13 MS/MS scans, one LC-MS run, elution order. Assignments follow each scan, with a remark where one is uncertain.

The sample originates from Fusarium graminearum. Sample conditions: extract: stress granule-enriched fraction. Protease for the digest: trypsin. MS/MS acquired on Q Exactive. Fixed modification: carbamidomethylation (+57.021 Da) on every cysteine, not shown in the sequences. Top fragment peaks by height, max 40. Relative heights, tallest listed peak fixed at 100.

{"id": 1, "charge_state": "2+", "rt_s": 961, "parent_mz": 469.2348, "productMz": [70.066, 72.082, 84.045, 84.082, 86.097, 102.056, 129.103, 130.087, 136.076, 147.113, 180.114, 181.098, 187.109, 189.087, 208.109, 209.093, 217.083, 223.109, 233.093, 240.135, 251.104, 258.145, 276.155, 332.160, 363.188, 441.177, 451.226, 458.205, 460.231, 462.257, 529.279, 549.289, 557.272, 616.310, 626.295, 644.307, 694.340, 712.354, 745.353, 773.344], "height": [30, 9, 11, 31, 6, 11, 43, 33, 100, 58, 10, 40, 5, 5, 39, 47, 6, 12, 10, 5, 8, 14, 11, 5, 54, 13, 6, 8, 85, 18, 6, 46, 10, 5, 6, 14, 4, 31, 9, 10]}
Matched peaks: 70.066 -> immonium P | 72.082 -> immonium V | 84.045 -> immonium E-H2O | 84.082 -> immonium K-NH3 | 102.056 -> immonium E | 129.103 -> y1-H2O+ | 130.087 -> y1-NH3+ | 136.076 -> immonium Y | 147.113 -> y1+ | 187.109 -> internal-SV | 189.087 -> internal-SE-CO | 208.109 -> b2-H2O+ | 209.093 -> b2-NH3+ | 217.083 -> internal-SE | 223.109 -> internal-YS-CO | 233.093 -> internal-YS-H2O | 251.104 -> internal-YS | 258.145 -> y2-H2O+ | 276.155 -> y2+ | 363.188 -> y3+ | 458.205 -> b4-H2O+ | 460.231 -> parent-H2O++ | 462.257 -> y4+ | 549.289 -> y5+ | 557.272 -> b5-H2O+ | 644.307 -> b6-H2O+ | 694.340 -> y6-H2O+ | 712.354 -> y6+ | 773.344 -> b7-H2O+
Rank 1: QPYSVSEK
P(correct): 0.99

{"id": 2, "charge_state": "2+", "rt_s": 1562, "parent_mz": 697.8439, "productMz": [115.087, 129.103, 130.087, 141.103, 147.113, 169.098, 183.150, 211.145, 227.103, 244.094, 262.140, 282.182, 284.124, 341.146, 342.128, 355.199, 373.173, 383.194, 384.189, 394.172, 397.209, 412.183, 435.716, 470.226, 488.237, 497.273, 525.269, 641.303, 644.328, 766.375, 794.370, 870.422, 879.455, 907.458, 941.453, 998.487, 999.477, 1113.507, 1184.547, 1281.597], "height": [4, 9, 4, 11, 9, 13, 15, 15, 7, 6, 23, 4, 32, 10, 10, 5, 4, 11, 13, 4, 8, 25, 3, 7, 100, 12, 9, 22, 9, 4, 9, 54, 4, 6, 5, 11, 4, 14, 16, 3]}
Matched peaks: 129.103 -> y1-H2O+ | 130.087 -> y1-NH3+ | 141.103 -> internal-PA-CO | 147.113 -> y1+ | 169.098 -> internal-PA | 183.150 -> a2+ | 211.145 -> b2+ | 227.103 -> internal-PE | 244.094 -> internal-ADG | 262.140 -> y2+ | 282.182 -> b3+ | 284.124 -> internal-PAD | 341.146 -> internal-PADG | 342.128 -> internal-PED | 373.173 -> y3-H2O+ | 383.194 -> internal-PEGV | 397.209 -> b4+ | 412.183 -> internal-PADGA | 435.716 -> y8++ | 470.226 -> y4-H2O+ | 488.237 -> y4+ | 497.273 -> a6+ | 525.269 -> b6+ | 641.303 -> y13++ | 644.328 -> y6+ | 870.422 -> y8+ | 879.455 -> a10+ | 907.458 -> b10+ | 941.453 -> y9+ | 998.487 -> y10+ | 1113.507 -> y11+ | 1184.547 -> y12+ | 1281.597 -> y13+
Rank 1: LPADGAPEGVPEDK
P(correct): 0.99

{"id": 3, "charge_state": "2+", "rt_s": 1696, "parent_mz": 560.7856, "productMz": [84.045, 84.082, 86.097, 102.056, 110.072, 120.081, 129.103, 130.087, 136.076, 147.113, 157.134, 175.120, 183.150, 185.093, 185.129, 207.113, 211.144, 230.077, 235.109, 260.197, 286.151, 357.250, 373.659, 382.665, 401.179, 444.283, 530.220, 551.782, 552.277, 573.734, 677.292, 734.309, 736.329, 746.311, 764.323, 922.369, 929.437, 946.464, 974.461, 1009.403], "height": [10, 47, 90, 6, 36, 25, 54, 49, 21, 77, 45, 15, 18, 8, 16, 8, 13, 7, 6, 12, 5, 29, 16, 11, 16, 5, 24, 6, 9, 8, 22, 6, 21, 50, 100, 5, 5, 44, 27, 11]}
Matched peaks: 84.045 -> immonium E-H2O | 84.082 -> immonium K-NH3 | 86.097 -> immonium L/I | 102.056 -> immonium E | 120.081 -> immonium F | 129.103 -> y1-H2O+ | 130.087 -> y1-NH3+ | 147.113 -> y1+ | 183.150 -> internal-PL-CO | 185.093 -> internal-SP | 207.113 -> internal-FS-CO | 211.144 -> internal-PL | 235.109 -> internal-FS | 260.197 -> y2+ | 286.151 -> b2+ | 357.250 -> y3+ | 373.659 -> b6-H2O++ | 382.665 -> b6++ | 401.179 -> b3+ | 444.283 -> y4+ | 530.220 -> b4+ | 551.782 -> parent-H2O++ | 552.277 -> parent-NH3++ | 677.292 -> b5+ | 736.329 -> a6+ | 746.311 -> b6-H2O+ | 764.323 -> b6+ | 946.464 -> a8+ | 974.461 -> b8+
Rank 1: REDEFSPLK
P(correct): 0.99

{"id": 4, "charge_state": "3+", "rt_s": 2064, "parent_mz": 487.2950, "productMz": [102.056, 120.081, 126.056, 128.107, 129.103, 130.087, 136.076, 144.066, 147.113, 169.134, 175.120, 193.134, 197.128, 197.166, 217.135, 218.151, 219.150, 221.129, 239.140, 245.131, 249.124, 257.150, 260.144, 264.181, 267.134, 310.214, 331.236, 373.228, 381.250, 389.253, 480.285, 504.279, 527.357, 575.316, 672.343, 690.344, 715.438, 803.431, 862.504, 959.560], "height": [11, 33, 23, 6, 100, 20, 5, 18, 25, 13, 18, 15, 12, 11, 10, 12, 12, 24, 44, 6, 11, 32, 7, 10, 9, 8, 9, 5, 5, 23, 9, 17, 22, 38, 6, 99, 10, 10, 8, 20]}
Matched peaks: 120.081 -> immonium F | 129.103 -> y1-H2O+ | 130.087 -> y1-NH3+ | 147.113 -> y1+ | 218.151 -> y2+ | 264.181 -> y5++ | 310.214 -> internal-PVL | 331.236 -> y3+ | 373.228 -> b3+ | 381.250 -> internal-PVLA | 480.285 -> y9++ | 527.357 -> y5+ | 715.438 -> y7+ | 862.504 -> y8+ | 959.560 -> y9+
Rank 1: KIMKPFSTPVLAK
P(correct): 0.99

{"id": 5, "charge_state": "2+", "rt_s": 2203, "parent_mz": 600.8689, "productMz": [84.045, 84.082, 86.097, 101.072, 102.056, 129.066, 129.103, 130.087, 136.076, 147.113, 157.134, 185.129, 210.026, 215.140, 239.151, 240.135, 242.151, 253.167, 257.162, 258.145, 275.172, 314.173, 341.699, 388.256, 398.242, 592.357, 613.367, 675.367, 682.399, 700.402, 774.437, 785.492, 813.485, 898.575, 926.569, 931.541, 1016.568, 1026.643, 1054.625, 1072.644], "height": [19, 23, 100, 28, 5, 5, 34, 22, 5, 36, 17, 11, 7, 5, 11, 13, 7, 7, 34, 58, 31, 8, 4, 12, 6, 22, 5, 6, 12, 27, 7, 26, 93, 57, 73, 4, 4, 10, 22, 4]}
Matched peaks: 84.045 -> immonium E-H2O | 84.082 -> immonium K-NH3 | 86.097 -> immonium L/I | 101.072 -> immonium Q | 102.056 -> immonium E | 129.103 -> y1-H2O+ | 130.087 -> y1-NH3+ | 147.113 -> y1+ | 215.140 -> internal-LT | 242.151 -> internal-IQ | 253.167 -> b2-NH3+ | 257.162 -> y2-H2O+ | 258.145 -> y2-NH3+ | 275.172 -> y2+ | 341.699 -> b6-H2O++ | 388.256 -> y3+ | 398.242 -> b7-H2O++ | 592.357 -> parent-NH3++ | 613.367 -> b5+ | 700.402 -> b6+ | 785.492 -> a7+ | 813.485 -> b7+ | 898.575 -> a8+ | 926.569 -> b8+ | 931.541 -> y8+ | 1054.625 -> b9+
Rank 1: IRELTSLIQK
P(correct): 0.99

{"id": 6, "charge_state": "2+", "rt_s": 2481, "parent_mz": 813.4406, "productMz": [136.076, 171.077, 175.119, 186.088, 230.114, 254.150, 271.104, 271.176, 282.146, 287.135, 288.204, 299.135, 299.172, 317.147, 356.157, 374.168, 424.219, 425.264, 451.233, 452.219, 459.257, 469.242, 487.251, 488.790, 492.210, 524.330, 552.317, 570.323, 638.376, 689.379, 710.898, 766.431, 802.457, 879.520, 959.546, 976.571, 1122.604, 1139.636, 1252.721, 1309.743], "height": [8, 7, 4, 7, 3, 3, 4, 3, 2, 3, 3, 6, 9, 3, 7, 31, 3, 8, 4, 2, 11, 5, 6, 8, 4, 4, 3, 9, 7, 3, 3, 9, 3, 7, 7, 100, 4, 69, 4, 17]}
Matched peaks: 136.076 -> immonium Y | 171.077 -> b2-H2O+ | 175.119 -> y1+ | 186.088 -> internal-QG | 230.114 -> internal-TQ | 271.176 -> y2-NH3+ | 287.135 -> internal-TQG | 288.204 -> y2+ | 299.135 -> b3-H2O+ | 299.172 -> internal-QGI | 317.147 -> b3+ | 356.157 -> b4-H2O+ | 374.168 -> b4+ | 425.264 -> y3+ | 459.257 -> a5+ | 469.242 -> b5-H2O+ | 487.251 -> b5+ | 488.790 -> y8++ | 524.330 -> y4+ | 552.317 -> internal-PLQNV | 570.323 -> y9++ | 638.376 -> y5+ | 689.379 -> internal-PLQNVH | 710.898 -> y12-NH3++ | 766.431 -> y6+ | 879.520 -> y7+ | 959.546 -> y8-NH3+ | 976.571 -> y8+ | 1122.604 -> y9-NH3+ | 1139.636 -> y9+ | 1252.721 -> y10+ | 1309.743 -> y11+
Rank 1: STQGIYPLQNVHIR
P(correct): 0.99

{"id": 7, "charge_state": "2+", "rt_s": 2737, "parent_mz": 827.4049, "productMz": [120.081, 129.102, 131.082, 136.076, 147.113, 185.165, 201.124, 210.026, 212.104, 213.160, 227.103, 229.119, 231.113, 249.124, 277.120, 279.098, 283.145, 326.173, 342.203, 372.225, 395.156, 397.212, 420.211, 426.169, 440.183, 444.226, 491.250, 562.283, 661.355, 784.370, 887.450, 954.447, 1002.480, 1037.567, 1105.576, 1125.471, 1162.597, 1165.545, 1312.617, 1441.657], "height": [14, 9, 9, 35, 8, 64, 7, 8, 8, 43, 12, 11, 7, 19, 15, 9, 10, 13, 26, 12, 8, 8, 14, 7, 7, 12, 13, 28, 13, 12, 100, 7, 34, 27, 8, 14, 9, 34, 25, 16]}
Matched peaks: 120.081 -> immonium F | 129.102 -> y1-H2O+ | 136.076 -> immonium Y | 147.113 -> y1+ | 185.165 -> a2+ | 201.124 -> internal-VE-CO | 213.160 -> b2+ | 227.103 -> internal-PE | 229.119 -> internal-VE | 249.124 -> internal-EF-CO | 277.120 -> internal-EF | 279.098 -> internal-YD | 326.173 -> internal-PEV | 342.203 -> b3+ | 397.212 -> internal-PEVA | 420.211 -> y4+ | 426.169 -> internal-FYD | 440.183 -> internal-EFY | 444.226 -> y9++ | 491.250 -> y5+ | 562.283 -> y6+ | 661.355 -> y7+ | 887.450 -> y9+ | 1002.480 -> y10+ | 1165.545 -> y11+ | 1312.617 -> y12+ | 1441.657 -> y13+
Rank 1: LVEFYDPEVAAASDK
P(correct): 0.99

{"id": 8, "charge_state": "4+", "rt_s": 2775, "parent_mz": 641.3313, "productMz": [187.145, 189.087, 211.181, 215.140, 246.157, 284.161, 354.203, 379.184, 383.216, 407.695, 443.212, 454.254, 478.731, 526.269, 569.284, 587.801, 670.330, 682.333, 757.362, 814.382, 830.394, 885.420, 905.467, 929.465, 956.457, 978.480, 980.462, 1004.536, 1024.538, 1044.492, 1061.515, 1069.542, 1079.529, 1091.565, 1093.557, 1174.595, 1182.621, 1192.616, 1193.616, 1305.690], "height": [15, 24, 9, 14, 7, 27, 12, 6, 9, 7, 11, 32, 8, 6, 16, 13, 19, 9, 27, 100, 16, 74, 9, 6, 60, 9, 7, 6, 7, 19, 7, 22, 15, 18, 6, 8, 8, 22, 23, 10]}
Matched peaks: 187.145 -> internal-TI-CO | 189.087 -> b2+ | 215.140 -> internal-TI | 246.157 -> y2+ | 284.161 -> b3-H2O+ | 379.184 -> y7++ | 383.216 -> y3+ | 407.695 -> y8++ | 443.212 -> y9++ | 454.254 -> y4+ | 478.731 -> y10++ | 526.269 -> y11-H2O++ | 569.284 -> y5+ | 670.330 -> y6+ | 682.333 -> b13-NH3++ | 757.362 -> y7+ | 814.382 -> y8+ | 885.420 -> y9+ | 956.457 -> y10+ | 1069.542 -> y11+ | 1182.621 -> y12+
Rank 1: STITSVAWHPNSVLLAAGSTDAHAR
P(correct): 0.99

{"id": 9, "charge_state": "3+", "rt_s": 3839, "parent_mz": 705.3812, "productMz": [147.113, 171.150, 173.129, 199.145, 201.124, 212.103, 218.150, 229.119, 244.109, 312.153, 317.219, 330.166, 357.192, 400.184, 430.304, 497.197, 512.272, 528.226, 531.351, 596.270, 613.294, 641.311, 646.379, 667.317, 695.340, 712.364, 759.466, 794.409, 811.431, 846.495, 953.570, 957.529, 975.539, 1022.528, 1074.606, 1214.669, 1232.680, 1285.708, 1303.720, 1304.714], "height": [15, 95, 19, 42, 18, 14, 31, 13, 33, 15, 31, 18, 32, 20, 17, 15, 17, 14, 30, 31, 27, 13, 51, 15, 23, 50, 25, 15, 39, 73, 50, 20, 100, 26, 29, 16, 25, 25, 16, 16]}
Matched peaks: 147.113 -> y1+ | 171.150 -> a2+ | 199.145 -> b2+ | 201.124 -> y2-NH3+ | 218.150 -> y2+ | 229.119 -> internal-LD | 317.219 -> y3+ | 330.166 -> internal-TVE | 400.184 -> internal-GLDN | 430.304 -> y4+ | 531.351 -> y5+ | 646.379 -> y6+ | 695.340 -> b8-NH3+ | 712.364 -> b8+ | 759.466 -> y7+ | 794.409 -> b9-NH3+ | 811.431 -> b9+ | 846.495 -> y8+ | 957.529 -> y9-H2O+ | 975.539 -> y9+ | 1022.528 -> b12-H2O+ | 1074.606 -> y10+ | 1214.669 -> y12-H2O+ | 1232.680 -> y12+ | 1285.708 -> y13-H2O+ | 1303.720 -> y13+ | 1304.714 -> y13+ M+1
Rank 1: VVGGGLDNVAGTVESLDTLVAK
P(correct): 0.99

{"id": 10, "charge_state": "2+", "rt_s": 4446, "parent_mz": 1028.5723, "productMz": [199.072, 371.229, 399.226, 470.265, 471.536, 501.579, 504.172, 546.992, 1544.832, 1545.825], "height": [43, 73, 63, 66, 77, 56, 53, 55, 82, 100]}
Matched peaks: 371.229 -> a4+ | 399.226 -> b4+ | 470.265 -> internal-PTSIA | 1544.832 -> y14+ | 1545.825 -> y14+ M+1
Rank 1: LPTSIAALQCVEEGLLTLK
P(correct): 0.60

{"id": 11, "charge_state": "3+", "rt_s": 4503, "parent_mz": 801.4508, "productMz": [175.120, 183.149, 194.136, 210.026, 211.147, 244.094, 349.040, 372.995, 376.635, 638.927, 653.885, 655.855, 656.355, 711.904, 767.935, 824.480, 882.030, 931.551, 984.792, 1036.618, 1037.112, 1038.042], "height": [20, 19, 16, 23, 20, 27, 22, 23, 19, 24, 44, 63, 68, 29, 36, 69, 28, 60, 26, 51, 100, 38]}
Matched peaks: 175.120 -> y1+ | 244.094 -> b3+ | 653.885 -> y11++ | 767.935 -> y13++ | 824.480 -> y14++ | 931.551 -> y16++ | 1036.618 -> y18++ | 1037.112 -> y18++ M+1
Rank 1: DGASPLTLLIDNLEQPARPILR
P(correct): 0.90

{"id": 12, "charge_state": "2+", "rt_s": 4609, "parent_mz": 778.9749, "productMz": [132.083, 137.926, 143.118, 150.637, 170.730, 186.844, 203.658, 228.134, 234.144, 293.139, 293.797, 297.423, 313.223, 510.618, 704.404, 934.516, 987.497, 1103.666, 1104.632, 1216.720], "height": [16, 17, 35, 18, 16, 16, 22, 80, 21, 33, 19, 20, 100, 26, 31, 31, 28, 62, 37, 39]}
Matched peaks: 143.118 -> a2+ | 228.134 -> b3+ | 234.144 -> y2+ | 1103.666 -> y10+ | 1216.720 -> y11+
Rank 1: LGGILGLSSWLLLSK
P(correct): 0.90

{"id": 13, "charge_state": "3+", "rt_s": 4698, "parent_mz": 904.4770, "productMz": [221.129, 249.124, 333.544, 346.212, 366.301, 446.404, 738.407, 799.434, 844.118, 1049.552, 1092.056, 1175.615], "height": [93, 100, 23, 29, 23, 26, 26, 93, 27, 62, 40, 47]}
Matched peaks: 221.129 -> a2+ | 249.124 -> b2+ | 346.212 -> y3+ | 799.434 -> y8+ | 1175.615 -> y22++
Rank 1: TFLPAADSLLEMM(ox)ILHLPSPATAQK
P(correct): 0.30
Other contenders: TFLPAADSLLEM(ox)MILHLPSPATAQK [0.30]
Same sequence; the site is what is uncertain.